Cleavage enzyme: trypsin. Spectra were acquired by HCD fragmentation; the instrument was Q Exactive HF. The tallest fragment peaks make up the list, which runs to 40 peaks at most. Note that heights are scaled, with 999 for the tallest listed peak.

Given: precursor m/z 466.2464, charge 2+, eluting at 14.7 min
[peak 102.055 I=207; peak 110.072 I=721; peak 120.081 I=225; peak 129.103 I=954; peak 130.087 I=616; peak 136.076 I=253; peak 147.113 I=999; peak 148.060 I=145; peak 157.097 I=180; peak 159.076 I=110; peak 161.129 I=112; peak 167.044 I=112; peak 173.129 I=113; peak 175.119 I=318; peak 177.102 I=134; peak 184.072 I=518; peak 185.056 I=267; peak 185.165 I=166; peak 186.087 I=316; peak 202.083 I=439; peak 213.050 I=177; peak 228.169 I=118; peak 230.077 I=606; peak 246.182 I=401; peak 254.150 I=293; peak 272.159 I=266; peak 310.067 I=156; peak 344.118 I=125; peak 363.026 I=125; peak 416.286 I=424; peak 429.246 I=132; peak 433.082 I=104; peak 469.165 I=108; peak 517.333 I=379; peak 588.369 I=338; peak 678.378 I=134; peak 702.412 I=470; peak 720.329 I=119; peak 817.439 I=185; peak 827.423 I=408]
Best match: NDNATGLVK
Estimated confidence: secure, 99%
Formula: C38H66N12O15
Calculated mass: 930.4771 Da
Explained intensity: 60%
Bond coverage: 7 of 8
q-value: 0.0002
Ions assigned:
| m/z | ion |
|---|---|
| 147.113 | y1 |
| 129.103 | y1-H2O |
| 130.087 | y1-NH3 |
| 230.077 | b2 |
| 702.412 | y7 |
| 202.083 | a2 |
| 416.286 | y4 |
| 246.182 | y2 |
| 517.333 | y5 |
| 588.369 | y6 |
| 186.087 | internal NA |
| 254.150 | internal TGL-H2O |
| 272.159 | internal TGL |
| 817.439 | y8 |
| 213.050 | b2-NH3 |
| 344.118 | b3 |
| 228.169 | y2-H2O |
| 159.076 | internal TG |